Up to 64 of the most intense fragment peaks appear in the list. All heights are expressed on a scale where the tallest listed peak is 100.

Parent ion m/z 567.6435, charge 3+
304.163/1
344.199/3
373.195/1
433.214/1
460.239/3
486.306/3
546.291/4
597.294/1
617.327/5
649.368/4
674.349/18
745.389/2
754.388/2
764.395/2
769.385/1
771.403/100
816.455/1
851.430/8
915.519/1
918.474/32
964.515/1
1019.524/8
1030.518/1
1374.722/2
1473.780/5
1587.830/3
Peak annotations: y8 (816.46), y9 +V (915.52), y13 (1374.72), y14 +V (1473.78), y15 +N (1587.83), b7-17 (769.39)
Candidates, best first:
1. LNVSDKEVADIVAAEK | 90%
Elemental formula: C73H125N19O27 | Mass error: +5.5 ppm | Explained intensity: 6% | Cleavages seen: 5 of 15 | Neutral mass: 1699.909 Da
Probably mixed in: LTFPGAIEER, 2+, precursor 566.81. Ions: y2 (304.16), y4 (546.29), y5 (617.33), y6 (674.35), y7 (771.40), y8 (918.47), y9 (1019.52)

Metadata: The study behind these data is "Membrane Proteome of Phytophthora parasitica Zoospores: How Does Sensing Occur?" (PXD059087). The sample was prepared from Phytophthora nicotianae. Sample details: material: zoospore flagella membrane fraction; time: zoospore stage; medium: V8 liquid medium, then 2% water agar for 7 days, zoospores released in water; extract: membrane-enriched (Mem-PER), SDS-PAGE gel band in-gel tryptic digest. The digestion used trypsin. Measurements were performed with timsTOF Pro as the instrument.